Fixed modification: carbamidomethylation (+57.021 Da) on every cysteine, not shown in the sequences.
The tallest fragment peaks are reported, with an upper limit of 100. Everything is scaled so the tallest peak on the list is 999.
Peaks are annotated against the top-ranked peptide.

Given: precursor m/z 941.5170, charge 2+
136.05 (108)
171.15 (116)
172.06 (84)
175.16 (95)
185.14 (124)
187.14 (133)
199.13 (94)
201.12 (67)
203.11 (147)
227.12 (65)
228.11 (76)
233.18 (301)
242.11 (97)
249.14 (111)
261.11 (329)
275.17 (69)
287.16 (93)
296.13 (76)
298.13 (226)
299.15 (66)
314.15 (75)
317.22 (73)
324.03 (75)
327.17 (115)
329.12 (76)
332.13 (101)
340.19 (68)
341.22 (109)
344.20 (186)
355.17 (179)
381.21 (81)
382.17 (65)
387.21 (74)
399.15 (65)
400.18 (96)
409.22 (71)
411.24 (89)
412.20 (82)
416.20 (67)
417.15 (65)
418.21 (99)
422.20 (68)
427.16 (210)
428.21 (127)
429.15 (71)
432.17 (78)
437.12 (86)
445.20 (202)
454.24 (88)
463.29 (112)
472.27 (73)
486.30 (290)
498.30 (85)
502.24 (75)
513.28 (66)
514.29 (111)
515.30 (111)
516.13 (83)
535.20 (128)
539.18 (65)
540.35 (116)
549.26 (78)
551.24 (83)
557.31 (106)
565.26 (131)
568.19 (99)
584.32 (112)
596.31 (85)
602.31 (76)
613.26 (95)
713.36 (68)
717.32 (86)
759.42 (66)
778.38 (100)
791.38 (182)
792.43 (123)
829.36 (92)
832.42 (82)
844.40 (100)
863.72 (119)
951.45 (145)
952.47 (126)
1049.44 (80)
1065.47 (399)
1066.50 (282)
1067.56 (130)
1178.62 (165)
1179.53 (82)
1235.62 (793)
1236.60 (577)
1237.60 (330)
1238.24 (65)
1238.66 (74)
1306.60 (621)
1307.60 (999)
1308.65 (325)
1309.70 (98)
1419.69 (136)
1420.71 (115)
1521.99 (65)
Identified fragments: 175.16 (y1) | 515.30 (y4) | 791.38 (y6) | 951.45 (y7) | 1065.47 (y8) | 1178.62 (y9) | 1235.62 (y10) | 1306.60 (y11) | 1419.69 (y12) | 261.11 (b2) | 463.29 (b4) | 498.30 (y4-NH3) | 344.20 (b3-H2O) | 445.20 (b4-H2O) | 233.18 (a2) | 136.05 (immonium Y) | 1066.50 (y8 iso1) | 1179.53 (y9 iso1) | 1236.60 (y10 iso1) | 1420.71 (y12 iso1)
Proposed sequence: LFTTIAGLNCYLNLLR (very strong, 99%)
Molecular formula: C86H140N22O23S
Mass error: +0.6 ppm
Intensity explained: 36%
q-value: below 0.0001
Protein: Bifunctional pantoate ligase/cytidylate kinase (panC/cmk, Q110U9)
Residues: 3-18
Organism: Trichodesmium erythraeum
Observed mass: 1881.019 Da
Stretches of unproven order: L1-F2, Y11-L12, N13-L15

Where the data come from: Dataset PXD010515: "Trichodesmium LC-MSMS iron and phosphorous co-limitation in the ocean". Origin (species): Trichodesmium erythraeum IMS101. The sample: strain: IMS101. Peptides were generated by digestion with trypsin. Acquisition instrument: Orbitrap Fusion. Fragment masses are of low resolution, good to about 0.5 m/z.